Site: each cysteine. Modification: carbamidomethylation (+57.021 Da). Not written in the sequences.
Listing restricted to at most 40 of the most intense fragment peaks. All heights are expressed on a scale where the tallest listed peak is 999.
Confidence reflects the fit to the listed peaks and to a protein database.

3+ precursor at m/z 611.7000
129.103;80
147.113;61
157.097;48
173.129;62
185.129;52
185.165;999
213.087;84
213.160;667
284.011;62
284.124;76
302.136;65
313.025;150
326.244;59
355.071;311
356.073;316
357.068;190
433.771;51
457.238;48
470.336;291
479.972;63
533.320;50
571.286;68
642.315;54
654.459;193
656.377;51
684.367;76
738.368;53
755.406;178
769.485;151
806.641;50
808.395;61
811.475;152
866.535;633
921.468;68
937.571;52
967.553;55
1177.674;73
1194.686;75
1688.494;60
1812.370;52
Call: LVLANKQEAPDALPLLK [confident, 99%]
Formula: C84H145N21O24; Theoretical neutral mass: 1832.0771 Da; Precursor error: +0.6 ppm; Backbone bonds with an ion: 9 of 16; Taxon: Homo sapiens; Residues the ladder does not order: L1-V2, A4-K6, Q7-E8, A12-L13, P14-L16
Fragment annotation: 129.103: y1-H2O, 147.113: y1, 185.129: int LA, 185.165: a2, 213.087: int PD, 213.160: b2, 284.124: int APD, 326.244: b3, 433.771: y8²⁺, 457.238: int KQEA, 470.336: y4, 654.459: y6, 769.485: y7, 866.535: y8, 937.571: y9, 967.553: b9, 1194.686: y11

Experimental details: The sample originates from Homo sapiens. Fragmentation was done with HCD.